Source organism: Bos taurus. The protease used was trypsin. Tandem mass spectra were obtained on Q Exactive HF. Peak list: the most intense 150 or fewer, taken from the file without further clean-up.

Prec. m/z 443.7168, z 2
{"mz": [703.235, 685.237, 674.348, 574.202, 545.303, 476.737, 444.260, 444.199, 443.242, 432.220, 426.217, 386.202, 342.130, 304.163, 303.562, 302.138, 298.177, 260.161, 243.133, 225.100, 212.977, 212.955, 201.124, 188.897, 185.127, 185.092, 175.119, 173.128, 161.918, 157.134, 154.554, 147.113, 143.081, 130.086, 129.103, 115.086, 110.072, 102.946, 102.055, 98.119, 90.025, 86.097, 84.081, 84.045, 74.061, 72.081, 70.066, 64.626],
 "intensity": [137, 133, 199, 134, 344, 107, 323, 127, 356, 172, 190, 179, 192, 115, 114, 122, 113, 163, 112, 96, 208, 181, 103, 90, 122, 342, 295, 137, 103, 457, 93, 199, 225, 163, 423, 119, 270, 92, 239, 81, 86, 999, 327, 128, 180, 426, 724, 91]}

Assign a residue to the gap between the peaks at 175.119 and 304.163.
The difference is 129.044, which corresponds to glutamate (E), residue mass 129.043.

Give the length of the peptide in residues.
The peptide is 7 residues long.

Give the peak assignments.
70.066: Imm-P; 84.045: Imm-E-18; 86.097: Imm-L/I; 102.055: Imm-E; 175.119: y1; 185.092: a2; 304.163: y2; 342.130: b3; 386.202: y6^2; 432.220: y3; 545.303: y4; 674.348: y5

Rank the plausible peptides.
DPELQER
Conf.: 0.99

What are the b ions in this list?
b3.

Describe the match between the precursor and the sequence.
The mass error is -0.2 ppm, as the calculated m/z is 443.7169.

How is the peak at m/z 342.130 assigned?
It is b3 at m/z 342.130: the first 3 residues (DPE), charge 1+.

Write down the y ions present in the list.
y1, y2, y3, y4, y5 and y6.